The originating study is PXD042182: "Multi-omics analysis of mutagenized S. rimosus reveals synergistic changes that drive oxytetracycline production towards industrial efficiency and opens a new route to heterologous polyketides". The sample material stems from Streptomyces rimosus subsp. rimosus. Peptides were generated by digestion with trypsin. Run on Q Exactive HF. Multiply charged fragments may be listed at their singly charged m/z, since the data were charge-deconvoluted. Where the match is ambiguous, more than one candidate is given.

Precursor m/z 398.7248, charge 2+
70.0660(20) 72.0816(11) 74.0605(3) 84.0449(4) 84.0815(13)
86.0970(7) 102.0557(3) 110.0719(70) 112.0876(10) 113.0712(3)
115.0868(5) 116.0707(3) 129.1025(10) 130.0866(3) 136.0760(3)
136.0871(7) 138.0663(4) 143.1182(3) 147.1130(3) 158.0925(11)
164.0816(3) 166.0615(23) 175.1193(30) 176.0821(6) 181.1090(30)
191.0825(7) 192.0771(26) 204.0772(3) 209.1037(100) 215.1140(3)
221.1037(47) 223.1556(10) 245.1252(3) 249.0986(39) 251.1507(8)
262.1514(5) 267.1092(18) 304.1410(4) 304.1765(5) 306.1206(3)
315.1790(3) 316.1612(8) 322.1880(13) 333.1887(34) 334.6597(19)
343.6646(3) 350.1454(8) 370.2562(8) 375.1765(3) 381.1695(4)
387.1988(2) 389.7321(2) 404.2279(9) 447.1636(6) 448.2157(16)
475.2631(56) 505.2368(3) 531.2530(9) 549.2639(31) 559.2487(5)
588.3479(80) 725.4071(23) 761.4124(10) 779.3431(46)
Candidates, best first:
  AHLAATGR (confidence 99%)
Elemental formula: C33H57N13O10
Calculated monoisotopic mass: 795.4351 Da
Precursor mass error: -0.1 ppm
Bond coverage: 6 of 7
Protein: Succinyl-diaminopimelate desuccinylase (dapE2, A0ABY3YYW8)
Species: Streptomyces rimosus
Measured neutral mass: 795.435 Da
Order not shown by the fragments: T6-G7
Peak assignments: 175.1193 is y1 | 333.1887 is y3 | 404.2279 is y4 | 475.2631 is y5 | 588.3479 is y6 | 725.4071 is y7 | 209.1037 is b2 | 322.1880 is b3 | 158.0925 is y1-NH3 | 215.1140 is y2-NH3 | 315.1790 is y3-H2O | 316.1612 is y3-NH3 | 387.1988 is y4-NH3 | 304.1765 is b3-H2O | 181.1090 is a2 | 223.1556 is int. HL-CO | 251.1507 is int. HL | 74.0605 is Imm-T | 86.0970 is Imm-L/I | 110.0719 is Imm-H | 112.0876 is Imm-R-NH3